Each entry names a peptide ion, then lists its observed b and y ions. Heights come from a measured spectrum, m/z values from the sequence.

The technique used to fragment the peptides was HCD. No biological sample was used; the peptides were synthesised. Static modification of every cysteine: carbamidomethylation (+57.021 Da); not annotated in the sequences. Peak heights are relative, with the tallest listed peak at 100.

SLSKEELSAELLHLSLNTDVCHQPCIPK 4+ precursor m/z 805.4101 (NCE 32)
1. 147.1128 14 y1
2. 201.1234 29 b2
3. 244.1656 100 y2
4. 288.1554 5 b3
5. 357.2496 5 y3
6. 440.2289 10 y7++
7. 517.2803 4 y4
8. 520.2442 5 y8++
9. 545.2930 9 b5
10. 569.7784 15 y9++
11. 594.3113 3 b11++
12. 614.3331 41 y5
13. 640.3136 13 y16+++
14. 650.8534 6 b12++
15. 674.3356 10 b6
16. 719.3828 16 b13++
17. 727.3864 4 b20+++
18. 742.3916 9 y6
19. 775.9249 8 b14++
20. 787.4196 11 b7
21. 811.4069 5 y21+++
22. 819.4409 5 b15++
23. 834.8953 17 y14++
24. 874.4517 7 b8
25. 879.4506 17 y7
26. 891.4373 15 y15++
27. 892.1158 4 y23+++
28. 933.0044 4 b17++
29. 935.1299 7 y24+++
30. 945.4888 13 b9
31. 959.9667 11 y16++
32. 1016.5088 9 y17++
33. 1039.4812 8 y8
34. 1041.0416 8 b19++
35. 1138.5496 6 y9
36. 1187.6154 8 b11
37. 1216.6067 5 y21++
38. 1300.6995 9 b12

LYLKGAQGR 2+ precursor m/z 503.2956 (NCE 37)
1. 175.1190 10 y1
2. 232.1404 3 y2
3. 277.1547 35 b2
4. 308.6799 24 y6++
5. 360.1990 3 y3
6. 365.2219 10 y7++
7. 390.2387 1 b3
8. 431.2361 8 y4
9. 446.7536 12 y8++
10. 488.2576 100 y5
11. 575.3552 1 b5
12. 616.3525 68 y6
13. 729.4366 53 y7
14. 892.4999 8 y8

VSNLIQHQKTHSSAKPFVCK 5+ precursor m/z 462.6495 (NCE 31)
1. 147.1128 21 y1
2. 187.1077 26 b2
3. 301.1506 5 b3
4. 307.1435 42 y2
5. 325.6702 69 y5++
6. 406.2119 23 y3
7. 421.2168 6 y11+++
8. 468.7522 5 y8++
9. 512.2682 24 y9++
10. 552.2876 57 y14+++
11. 553.2803 66 y4
12. 580.7977 14 y10++
13. 586.3199 13 b16+++
14. 594.9738 22 y15+++
15. 631.3215 8 y11++
16. 632.6685 100 y16+++
17. 650.3331 81 y5
18. 670.3632 77 y17+++
19. 695.3690 12 y12++
20. 708.3774 20 y18+++
21. 759.3983 14 y13++
22. 827.9277 17 y14++
23. 891.9570 6 y15++
24. 1023.5292 12 y9

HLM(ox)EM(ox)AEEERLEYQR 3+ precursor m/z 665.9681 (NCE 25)
1. 175.1190 16 y1
2. 251.1503 100 b2
3. 303.1775 3 y2
4. 398.1856 4 b3
5. 432.7379 9 y6++
6. 466.2408 12 y3
7. 497.2592 58 y7++
8. 527.2283 5 b4
9. 561.7805 20 y8++
10. 595.2834 5 y4
11. 661.8204 7 y10++
12. 708.3675 8 y5
13. 735.3381 7 y11++
14. 765.8318 12 b12++
15. 799.8594 21 y12++
16. 873.3771 91 y13++
17. 911.3928 7 b14++
18. 929.9191 40 y14++
19. 1003.3859 11 b8

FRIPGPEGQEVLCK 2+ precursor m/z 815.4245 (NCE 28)
1. 147.1128 25 y1
2. 304.1768 25 b2
3. 307.1435 100 y2
4. 417.2609 28 b3
5. 420.2275 38 y3
6. 519.2960 20 y4
7. 556.2802 30 b10++
8. 571.3351 7 b5
9. 605.8144 35 b11++
10. 607.2977 9 y11++
11. 662.3564 22 b12++
12. 742.3718 20 b13++
13. 797.4304 30 b7
14. 833.4186 14 y7
15. 982.5105 10 b9
16. 1059.5139 8 y9
17. 1111.5531 40 b10
18. 1210.6215 57 b11
19. 1213.5881 36 y11
20. 1323.7056 74 b12
21. 1326.6722 7 y12
22. 1483.7362 14 b13

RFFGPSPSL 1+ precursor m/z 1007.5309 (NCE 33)
1. 304.1768 22 b2
2. 316.1867 100 y3
3. 403.2187 16 y4
4. 451.2452 25 b3
5. 500.2715 23 y5
6. 508.2667 47 b4
7. 557.2930 36 y6
8. 692.3515 20 b6
9. 704.3614 23 y7
10. 851.4298 26 y8
11. 876.4363 38 b8

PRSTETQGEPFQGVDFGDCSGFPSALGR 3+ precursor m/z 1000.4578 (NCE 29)
1. 175.1190 6 y1
2. 232.1404 18 y2
3. 254.1611 5 b2
4. 300.6768 5 y6++
5. 345.2245 9 y3
6. 416.2616 7 y4
7. 429.2092 2 b8++
8. 442.2408 2 b4
9. 493.7305 6 b9++
10. 503.2936 8 y5
11. 526.2531 2 y10++
12. 542.2569 11 b10++
13. 571.2834 13 b5
14. 600.3464 85 y6
15. 615.7911 6 b11++
16. 672.3311 7 b6
17. 679.8204 11 b12++
18. 685.8115 4 y13++
19. 708.3311 22 b13++
20. 747.4148 11 y7
21. 757.8654 5 b14++
22. 800.3897 17 b7
23. 804.4363 24 y8
24. 815.3788 19 b15++
25. 857.4112 11 b8
26. 885.3992 4 y17++
27. 888.9130 4 b16++
28. 891.4683 22 y9
29. 974.9372 6 b18++
30. 986.4537 100 b9
31. 1007.4598 18 y19++
32. 1051.4989 22 y10
33. 1083.5065 2 b10
34. 1126.9792 4 b21++
35. 1166.5259 12 y11
36. 1223.5474 39 y12
37. 1230.5750 16 b11
38. 1358.6335 12 b12
39. 1370.6157 19 y13
40. 1415.6550 5 b13
41. 1485.6427 31 y14
42. 1514.7234 6 b14
43. 1584.7111 3 y15
44. 1629.7504 5 b15
45. 1641.7325 15 y16

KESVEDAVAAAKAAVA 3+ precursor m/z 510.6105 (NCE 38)
1. 230.1499 13 y5++
2. 258.1448 28 b2
3. 444.2453 17 b4
4. 530.3297 14 y6
5. 573.2878 34 b5
6. 600.3170 28 b12++
7. 601.3668 27 y7
8. 635.8355 24 b13++
9. 672.4039 35 y8
10. 688.3148 98 b6
11. 759.3519 100 b7
12. 858.4203 38 b8
13. 929.4575 32 b9
14. 1000.4946 39 b10

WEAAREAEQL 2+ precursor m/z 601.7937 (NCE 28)
1. 132.1019 16 y1
2. 260.1605 30 y2
3. 316.1292 41 b2
4. 372.1772 7 b6++
5. 387.1663 6 b3
6. 472.2170 10 b8++
7. 536.2463 9 b9++
8. 614.3045 5 b5
9. 743.3471 5 b6
10. 745.3839 9 y6
11. 814.3842 15 b7
12. 816.4210 16 y7
13. 887.4581 100 y8
14. 943.4268 59 b8
15. 1016.5007 38 y9
16. 1071.4854 24 b9

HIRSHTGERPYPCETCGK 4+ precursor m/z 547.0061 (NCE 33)
1. 147.1128 41 y1
2. 204.1343 44 y2
3. 316.1748 14 b5++
4. 364.1649 24 y3
5. 426.1729 18 y7++
6. 445.5619 16 b11+++
7. 459.7307 12 b8++
8. 465.2126 24 y4
9. 531.2564 27 b13+++
10. 574.2706 40 b14+++
11. 607.9532 15 b15+++
12. 645.6247 25 y16+++
13. 667.8392 32 b11++
14. 683.3194 100 y17+++
15. 716.3657 13 b12++
16. 727.3136 33 y12++
17. 754.2858 12 y6
18. 777.8374 32 y13++
19. 796.3810 12 b13++
20. 851.3386 31 y7
21. 860.9023 25 b14++
22. 911.4261 24 b15++
23. 1111.4547 13 y9

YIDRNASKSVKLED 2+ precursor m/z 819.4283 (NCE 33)
1. 504.2664 40 y4
2. 518.2645 26 b9++
3. 623.8411 34 y11++
4. 631.8462 56 b11++
5. 688.3882 100 b12++
6. 752.9095 54 b13++
7. 948.4897 40 b8
8. 1134.5902 49 b10

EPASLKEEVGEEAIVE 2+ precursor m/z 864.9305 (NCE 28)
1. 148.0604 14 y1
2. 227.1026 2 b2
3. 247.1288 68 y2
4. 298.1397 1 b3
5. 360.2129 6 y3
6. 385.1718 2 b4
7. 431.2500 3 y4
8. 498.2558 4 b5
9. 520.7666 1 b10++
10. 560.2926 1 y5
11. 585.2878 6 b11++
12. 626.3508 3 b6
13. 649.8091 35 b12++
14. 685.3277 100 b13++
15. 741.8698 17 b14++
16. 746.3567 1 y7
17. 755.3934 4 b7
18. 791.4039 3 b15++
19. 800.4092 1 y15++
20. 845.4251 1 y8
21. 884.4360 6 b8
22. 983.5044 10 b9
23. 1040.5259 2 b10
24. 1169.5685 5 b11
25. 1231.6052 1 y11
26. 1298.6111 4 b12
27. 1344.6893 1 y12
28. 1369.6482 26 b13
29. 1431.7213 1 y13
30. 1482.7322 13 b14

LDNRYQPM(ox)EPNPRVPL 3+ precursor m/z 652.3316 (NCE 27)
1. 132.1019 1 y1
2. 229.1183 5 b2
3. 229.1547 43 y2
4. 291.1921 4 y5++
5. 328.2231 2 y3
6. 331.6665 1 b5++
7. 395.6957 12 b6++
8. 396.7400 35 y7++
9. 444.2221 14 b7++
10. 484.3242 2 y4
11. 499.2623 6 b4
12. 517.7398 22 b8++
13. 534.7789 1 y9++
14. 581.3770 40 y5
15. 582.2611 14 b9++
16. 583.3054 47 y10++
17. 647.3347 1 y11++
18. 662.3256 8 b5
19. 687.8090 1 b11++
20. 695.4199 11 y6
21. 790.3842 86 b6
22. 792.4727 100 y7
23. 814.3859 13 b13++
24. 863.9201 26 b14++
25. 863.9383 26 y14++
26. 912.4465 1 b15++
27. 921.5153 21 y8
28. 1034.4724 5 b8
29. 1068.5507 4 y9
30. 1163.5150 13 b9
31. 1165.6034 8 y10
32. 1374.6107 1 b11